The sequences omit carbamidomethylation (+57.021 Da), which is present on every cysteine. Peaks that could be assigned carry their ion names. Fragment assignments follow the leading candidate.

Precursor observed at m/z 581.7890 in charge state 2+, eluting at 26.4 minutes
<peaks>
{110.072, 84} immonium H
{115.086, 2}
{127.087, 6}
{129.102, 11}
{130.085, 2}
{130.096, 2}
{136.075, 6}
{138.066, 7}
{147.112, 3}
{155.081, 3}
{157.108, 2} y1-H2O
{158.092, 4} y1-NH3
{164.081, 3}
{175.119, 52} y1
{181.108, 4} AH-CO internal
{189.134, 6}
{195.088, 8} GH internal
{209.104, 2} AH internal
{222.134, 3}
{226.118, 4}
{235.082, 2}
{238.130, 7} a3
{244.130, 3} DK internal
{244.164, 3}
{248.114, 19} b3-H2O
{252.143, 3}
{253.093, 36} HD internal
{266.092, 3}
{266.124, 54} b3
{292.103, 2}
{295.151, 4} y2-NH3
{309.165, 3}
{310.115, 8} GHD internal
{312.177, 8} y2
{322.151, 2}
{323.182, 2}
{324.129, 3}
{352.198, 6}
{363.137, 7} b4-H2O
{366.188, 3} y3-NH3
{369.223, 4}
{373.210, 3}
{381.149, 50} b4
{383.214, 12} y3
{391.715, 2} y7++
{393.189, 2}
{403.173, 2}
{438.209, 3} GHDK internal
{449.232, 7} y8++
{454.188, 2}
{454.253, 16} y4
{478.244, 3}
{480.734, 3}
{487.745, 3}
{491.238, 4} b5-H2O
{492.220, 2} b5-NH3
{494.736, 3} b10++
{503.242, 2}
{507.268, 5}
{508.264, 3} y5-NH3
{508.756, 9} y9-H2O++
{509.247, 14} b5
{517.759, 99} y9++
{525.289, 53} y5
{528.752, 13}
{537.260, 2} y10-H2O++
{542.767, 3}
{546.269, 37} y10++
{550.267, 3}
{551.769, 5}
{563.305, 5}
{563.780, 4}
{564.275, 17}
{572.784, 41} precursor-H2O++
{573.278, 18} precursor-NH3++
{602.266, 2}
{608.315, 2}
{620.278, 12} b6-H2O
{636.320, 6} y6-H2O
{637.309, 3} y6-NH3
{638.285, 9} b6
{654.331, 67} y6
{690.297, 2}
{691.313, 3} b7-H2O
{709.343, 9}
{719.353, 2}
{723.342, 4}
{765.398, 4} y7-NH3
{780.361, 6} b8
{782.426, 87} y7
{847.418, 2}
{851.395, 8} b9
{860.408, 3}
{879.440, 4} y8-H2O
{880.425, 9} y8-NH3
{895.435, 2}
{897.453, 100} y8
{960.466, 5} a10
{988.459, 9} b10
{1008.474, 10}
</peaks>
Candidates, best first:
1. AGHDKEAAAHR | 99%
Modifications: none
Error: -0.4 ppm
Intensity explained: 83%
Bond coverage: 10 of 10
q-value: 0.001
From protein: Contactin-1 (Cntn1, P12960)
Residues: 848-858
Cleavage: one end was not made by the enzyme
Order taken from the database: none

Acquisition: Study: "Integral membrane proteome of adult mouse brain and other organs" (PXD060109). The analysed material came from Mus musculus. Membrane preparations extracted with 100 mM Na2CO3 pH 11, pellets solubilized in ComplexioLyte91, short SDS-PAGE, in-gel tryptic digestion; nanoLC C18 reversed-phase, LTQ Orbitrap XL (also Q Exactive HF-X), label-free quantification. Sample conditions: genotype: wild type; material: forebrain; extract: integral membrane fraction (carbonate-extracted); time: adult. The protease used was trypsin.